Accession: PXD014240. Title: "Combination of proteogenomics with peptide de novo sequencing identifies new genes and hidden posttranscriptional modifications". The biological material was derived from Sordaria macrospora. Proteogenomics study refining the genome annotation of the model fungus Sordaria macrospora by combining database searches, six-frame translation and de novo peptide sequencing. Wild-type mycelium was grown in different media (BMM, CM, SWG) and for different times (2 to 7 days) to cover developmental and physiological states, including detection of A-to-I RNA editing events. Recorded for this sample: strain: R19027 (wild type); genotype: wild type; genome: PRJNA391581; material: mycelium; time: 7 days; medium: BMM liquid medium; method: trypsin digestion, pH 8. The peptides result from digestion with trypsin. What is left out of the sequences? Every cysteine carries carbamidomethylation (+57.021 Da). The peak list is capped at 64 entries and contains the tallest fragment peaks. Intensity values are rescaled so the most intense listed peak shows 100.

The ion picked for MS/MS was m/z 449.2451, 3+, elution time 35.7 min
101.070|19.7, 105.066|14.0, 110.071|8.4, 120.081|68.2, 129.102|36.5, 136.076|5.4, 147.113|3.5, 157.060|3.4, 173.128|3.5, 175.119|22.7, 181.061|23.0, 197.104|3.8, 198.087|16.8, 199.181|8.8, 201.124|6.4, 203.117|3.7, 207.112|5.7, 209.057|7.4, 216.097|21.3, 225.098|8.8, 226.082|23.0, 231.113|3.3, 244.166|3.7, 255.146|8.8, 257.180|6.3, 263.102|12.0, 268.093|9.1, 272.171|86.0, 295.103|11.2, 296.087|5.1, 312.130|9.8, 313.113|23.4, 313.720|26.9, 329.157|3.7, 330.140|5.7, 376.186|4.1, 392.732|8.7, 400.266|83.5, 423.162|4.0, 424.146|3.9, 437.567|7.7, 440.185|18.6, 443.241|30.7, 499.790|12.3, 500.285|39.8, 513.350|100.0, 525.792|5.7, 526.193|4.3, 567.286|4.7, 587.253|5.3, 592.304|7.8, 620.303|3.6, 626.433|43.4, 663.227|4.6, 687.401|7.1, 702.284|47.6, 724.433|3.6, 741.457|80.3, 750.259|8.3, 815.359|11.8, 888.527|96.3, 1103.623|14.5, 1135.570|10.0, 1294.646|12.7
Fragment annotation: 513.350 [y4], 888.527 [y7], 272.171 [y2], 400.266 [y3], 741.457 [y6], 120.081 [F immonium], 702.284 [b6-H2O], 626.433 [y5], 500.285 [y8-NH3 2+], 443.241 [precursor-H2O 3+], 313.720 [y5 2+], 313.113 [b3-NH3], 226.082 [b2-NH3], 175.119 [y1], 216.097 [int(SQ)], 101.070 [a1], 440.185 [b4-H2O], 198.087 [int(SQ-H2O)], 1103.623 [y9], 499.790 [y8-H2O 2+], 263.102 [int(FD)], 815.359 [b7-H2O], 312.130 [b3-H2O], 225.098 [b2-H2O], 255.146 [y2-NH3], 257.180 [y4 2+], 330.140 [b3], 587.253 [b5-H2O], 376.186 [int(FDL)], 724.433 [y6-NH3]
Leading candidate: QNSQFDLLKPR (confidence 0.99)
Mods: none
Molecular formula: C59H96N18O18
Mass error: -1.1 ppm
Share of listed intensity explained: 78%
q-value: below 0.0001
Observed mass: 1344.713 Da
Order taken from the database: Q1-N2